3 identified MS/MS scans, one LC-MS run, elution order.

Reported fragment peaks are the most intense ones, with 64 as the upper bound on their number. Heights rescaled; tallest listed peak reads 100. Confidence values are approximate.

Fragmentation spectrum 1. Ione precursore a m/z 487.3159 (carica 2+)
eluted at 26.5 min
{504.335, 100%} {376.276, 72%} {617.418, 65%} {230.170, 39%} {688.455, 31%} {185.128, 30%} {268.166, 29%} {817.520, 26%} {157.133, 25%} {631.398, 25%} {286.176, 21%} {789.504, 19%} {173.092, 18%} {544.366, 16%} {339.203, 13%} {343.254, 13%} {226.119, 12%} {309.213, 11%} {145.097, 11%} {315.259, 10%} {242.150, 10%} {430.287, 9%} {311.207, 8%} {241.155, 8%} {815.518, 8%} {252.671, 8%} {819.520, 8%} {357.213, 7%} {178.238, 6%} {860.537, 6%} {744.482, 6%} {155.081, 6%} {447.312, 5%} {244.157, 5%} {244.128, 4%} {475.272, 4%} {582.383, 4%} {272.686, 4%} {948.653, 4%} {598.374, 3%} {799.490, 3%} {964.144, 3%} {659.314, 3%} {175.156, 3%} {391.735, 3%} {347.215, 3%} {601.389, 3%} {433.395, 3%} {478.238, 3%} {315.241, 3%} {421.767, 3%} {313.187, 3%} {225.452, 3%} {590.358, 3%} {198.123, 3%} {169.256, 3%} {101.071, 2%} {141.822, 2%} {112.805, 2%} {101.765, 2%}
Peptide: LATALQK[+229.1629], probability 99%
Precursor mass error: +0.2 ppm
Fragment matches: {"376.276": "y1 +K[+229.1629]", "504.335": "y2 +Q", "617.418": "y3 +L", "688.455": "y4 +A", "789.504": "y5 +T", "860.537": "y6 +A", "185.128": "b2 +LA", "286.176": "b3 +T", "357.213": "b4 +A", "421.767": "y6-18^2", "268.166": "b3-18", "339.203": "b4-18", "157.133": "a2", "145.097": "int AT-28", "155.081": "int AT-18", "173.092": "int AT", "226.119": "int ATA-18", "242.150": "int LQ", "244.128": "int ATA", "313.187": "int ALQ", "101.071": "immonium Q", "230.170": "whole tag"}

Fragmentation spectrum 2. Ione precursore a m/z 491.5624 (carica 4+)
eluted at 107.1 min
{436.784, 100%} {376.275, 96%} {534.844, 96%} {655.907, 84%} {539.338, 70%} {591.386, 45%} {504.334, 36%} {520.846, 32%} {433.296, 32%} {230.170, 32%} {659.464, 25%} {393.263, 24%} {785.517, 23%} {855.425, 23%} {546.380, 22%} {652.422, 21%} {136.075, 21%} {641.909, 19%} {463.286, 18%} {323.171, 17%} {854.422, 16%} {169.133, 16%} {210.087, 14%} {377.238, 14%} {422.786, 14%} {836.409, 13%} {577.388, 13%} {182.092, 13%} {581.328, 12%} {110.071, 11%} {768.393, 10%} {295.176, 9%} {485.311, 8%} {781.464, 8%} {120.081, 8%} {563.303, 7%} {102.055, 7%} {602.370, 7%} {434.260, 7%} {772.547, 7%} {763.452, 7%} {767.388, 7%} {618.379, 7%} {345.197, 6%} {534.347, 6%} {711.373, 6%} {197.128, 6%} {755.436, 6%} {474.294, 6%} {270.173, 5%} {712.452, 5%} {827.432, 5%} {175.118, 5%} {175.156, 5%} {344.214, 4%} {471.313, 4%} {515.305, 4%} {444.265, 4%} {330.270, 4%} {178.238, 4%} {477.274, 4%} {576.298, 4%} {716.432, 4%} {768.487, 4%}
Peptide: [+229.1629]-DVAK[+229.1629]PVIELYK[+229.1629] with an M+1 precursor, probability 99%
Fragment matches: {"376.275": "y1 +K[+229.1629]", "539.338": "y2 +Y", "270.173": "y2^2", "652.422": "y3 +L", "781.464": "y4 +E", "345.197": "b1 +[+229.1629]-D", "444.265": "b2 +V", "515.305": "b3 +A", "436.784": "b4^2 +K[+229.1629]", "485.311": "b5^2 +P", "534.844": "b6^2 +V", "591.386": "b7^2 +I", "655.907": "b8^2 +E", "712.452": "b9^2 +L", "763.452": "y4-18", "169.133": "int PV-28", "197.128": "int PV", "102.055": "immonium E", "136.075": "immonium Y", "230.170": "whole tag"}

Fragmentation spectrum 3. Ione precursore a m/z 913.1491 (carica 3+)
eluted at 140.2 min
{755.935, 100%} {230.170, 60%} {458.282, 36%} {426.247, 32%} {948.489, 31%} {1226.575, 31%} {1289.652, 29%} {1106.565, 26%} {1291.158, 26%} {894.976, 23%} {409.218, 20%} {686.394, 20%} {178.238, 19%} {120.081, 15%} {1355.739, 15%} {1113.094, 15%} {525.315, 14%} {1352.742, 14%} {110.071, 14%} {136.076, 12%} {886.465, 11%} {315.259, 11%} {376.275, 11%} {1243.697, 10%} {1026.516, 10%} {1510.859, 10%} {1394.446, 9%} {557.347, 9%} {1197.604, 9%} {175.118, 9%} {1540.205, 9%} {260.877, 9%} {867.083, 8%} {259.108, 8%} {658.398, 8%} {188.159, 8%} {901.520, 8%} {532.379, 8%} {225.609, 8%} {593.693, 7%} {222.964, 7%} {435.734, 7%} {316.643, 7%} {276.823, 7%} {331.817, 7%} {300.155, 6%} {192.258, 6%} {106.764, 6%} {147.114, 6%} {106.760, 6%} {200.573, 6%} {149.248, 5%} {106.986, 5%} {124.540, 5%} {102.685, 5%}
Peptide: [+229.1629]-IDVEFDYDGPLMK[+229.1629]TEVPGPR with an M+1 precursor, probability 99%
Fragment matches: {"175.118": "y1 +R", "426.247": "y4 +PGP", "525.315": "y5 +V", "1243.697": "y9", "1510.859": "y12 +GPL", "755.935": "y12^2", "894.976": "y14^2 +YD", "1197.604": "y19^2", "458.282": "b2 +[+229.1629]-ID", "557.347": "b3 +V", "686.394": "b4 +E", "948.489": "b6 +FD", "1226.575": "b8 +YD", "1106.565": "b15^2", "409.218": "y4-17", "886.465": "y14-17^2", "315.259": "a1", "658.398": "a4", "120.081": "immonium F", "136.076": "immonium Y", "230.170": "whole tag"}

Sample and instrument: Material from Felis catus was analysed. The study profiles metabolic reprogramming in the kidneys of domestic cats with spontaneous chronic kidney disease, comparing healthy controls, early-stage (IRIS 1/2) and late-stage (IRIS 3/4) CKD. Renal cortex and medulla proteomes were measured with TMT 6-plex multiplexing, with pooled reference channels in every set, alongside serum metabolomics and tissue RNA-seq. Experimental condition: material: kidney medulla. Digestion protease: trypsin. Data were collected on Orbitrap Fusion Lumos.